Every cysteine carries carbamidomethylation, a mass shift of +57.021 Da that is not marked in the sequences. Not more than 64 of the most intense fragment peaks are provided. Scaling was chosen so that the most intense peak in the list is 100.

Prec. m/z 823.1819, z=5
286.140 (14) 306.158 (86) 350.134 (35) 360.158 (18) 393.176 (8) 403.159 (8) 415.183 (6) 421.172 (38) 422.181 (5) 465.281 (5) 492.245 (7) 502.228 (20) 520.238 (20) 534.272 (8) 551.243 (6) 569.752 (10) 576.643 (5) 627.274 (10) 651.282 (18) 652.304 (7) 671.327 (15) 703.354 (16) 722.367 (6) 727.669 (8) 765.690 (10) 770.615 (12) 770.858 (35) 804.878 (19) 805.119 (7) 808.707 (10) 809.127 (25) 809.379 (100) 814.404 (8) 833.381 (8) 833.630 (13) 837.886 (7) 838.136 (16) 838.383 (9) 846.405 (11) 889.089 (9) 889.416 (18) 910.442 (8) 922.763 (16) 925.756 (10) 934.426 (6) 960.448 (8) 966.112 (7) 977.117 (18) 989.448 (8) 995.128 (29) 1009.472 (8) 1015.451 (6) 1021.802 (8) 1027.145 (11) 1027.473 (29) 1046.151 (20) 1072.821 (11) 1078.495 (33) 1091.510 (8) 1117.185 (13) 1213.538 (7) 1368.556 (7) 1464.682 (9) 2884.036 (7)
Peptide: SFDAVMIDPGPSETQLENPERGFLLDDENSHHLDMR
Confidence in the match: 0.99
Mods: none
Formula: C175H267N49O62S2
Theoretical neutral mass: 4110.8688 Da
Precursor error: +1.1 ppm
Explained intensity: 53%
Cleavages seen: 21 of 35
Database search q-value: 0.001
Residues the ladder does not order: S1-D3, I7-D8, P11-E13, P19-E20, R21-L25, N29-H31, L33-D34, M35-R36
Peak labels:
286.140 (14)[internal-DAV] 306.158 (86)[y2] 350.134 (35)[b3] 360.158 (18)[internal-MID] 393.176 (8)[a4] 403.159 (8)[b4-H2O] 415.183 (6)[internal-PSET] 421.172 (38)[b4] 422.181 (5)[n/a] 465.281 (5)[n/a] 492.245 (7)[a5] 502.228 (20)[b5-H2O] 520.238 (20)[b5] 534.272 (8)[y4] 551.243 (6)[n/a] 569.752 (10)[y9++] 576.643 (5)[n/a] 627.274 (10)[y10++] 651.282 (18)[b6] 652.304 (7)[y16+++] 671.327 (15)[y5] 703.354 (16)[n/a] 722.367 (6)[n/a] 727.669 (8)[y18+++] 765.690 (10)[y19+++] 770.615 (12)[n/a] 770.858 (35)[n/a] 804.878 (19)[n/a] 805.119 (7)[n/a] 808.707 (10)[y20+++] 809.127 (25)[n/a] 809.379 (100)[n/a] 814.404 (8)[n/a] 833.381 (8)[n/a] 833.630 (13)[n/a] 837.886 (7)[n/a] 838.136 (16)[n/a] 838.383 (9)[n/a] 846.405 (11)[y21+++] 889.089 (9)[y22+++] 889.416 (18)[y22+++ M+1] 910.442 (8)[n/a] 922.763 (16)[y23+++] 925.756 (10)[n/a] 934.426 (6)[n/a] 960.448 (8)[n/a] 966.112 (7)[n/a] 977.117 (18)[n/a] 989.448 (8)[n/a] 995.128 (29)[n/a] 1009.472 (8)[y8] 1015.451 (6)[b10-H2O] 1021.802 (8)[n/a] 1027.145 (11)[y26+++] 1027.473 (29)[y26+++ M+1] 1046.151 (20)[y27+++] 1072.821 (11)[n/a] 1078.495 (33)[y28+++] 1091.510 (8)[n/a] 1117.185 (13)[n/a] 1213.538 (7)[n/a] 1368.556 (7)[y11] 1464.682 (9)[n/a] 2884.036 (7)[n/a]

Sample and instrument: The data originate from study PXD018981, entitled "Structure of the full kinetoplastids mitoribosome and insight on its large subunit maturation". The study covers Leishmania tarentolae and Trypanosoma cruzi cruzi. The sample was digested using trypsin. Run on Q Exactive.